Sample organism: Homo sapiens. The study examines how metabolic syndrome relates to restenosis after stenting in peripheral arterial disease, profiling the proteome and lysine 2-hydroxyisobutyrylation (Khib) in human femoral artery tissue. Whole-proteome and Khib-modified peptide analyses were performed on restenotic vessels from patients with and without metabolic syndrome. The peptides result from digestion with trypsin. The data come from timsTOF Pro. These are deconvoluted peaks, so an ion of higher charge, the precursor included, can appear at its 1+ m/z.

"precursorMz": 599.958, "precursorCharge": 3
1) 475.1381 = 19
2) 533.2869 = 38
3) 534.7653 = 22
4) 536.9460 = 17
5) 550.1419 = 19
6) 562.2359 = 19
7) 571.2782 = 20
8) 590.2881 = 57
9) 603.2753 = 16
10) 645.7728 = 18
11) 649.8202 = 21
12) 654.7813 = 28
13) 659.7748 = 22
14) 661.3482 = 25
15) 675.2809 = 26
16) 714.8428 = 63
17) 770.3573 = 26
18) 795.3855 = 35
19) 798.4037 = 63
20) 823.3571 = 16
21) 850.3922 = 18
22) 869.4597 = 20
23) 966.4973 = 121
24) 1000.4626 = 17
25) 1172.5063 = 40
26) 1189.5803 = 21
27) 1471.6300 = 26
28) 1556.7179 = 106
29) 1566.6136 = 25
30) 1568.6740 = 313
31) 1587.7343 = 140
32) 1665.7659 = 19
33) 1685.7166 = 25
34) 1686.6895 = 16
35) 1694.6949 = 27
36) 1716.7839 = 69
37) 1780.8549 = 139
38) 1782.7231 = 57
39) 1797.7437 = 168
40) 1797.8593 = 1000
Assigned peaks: 533.2869: y4; 649.8202: y12^2; 661.3482: y5; 798.4037: y6; 966.4973: y8; 1000.4626: b10; 1556.7179: y14; 1797.8593: parent
Leading candidate: [Delta:H(2)C(2)]-SKEESSGTPAHQMNLR (unlikely)
Neutral mass: 1796.852 Da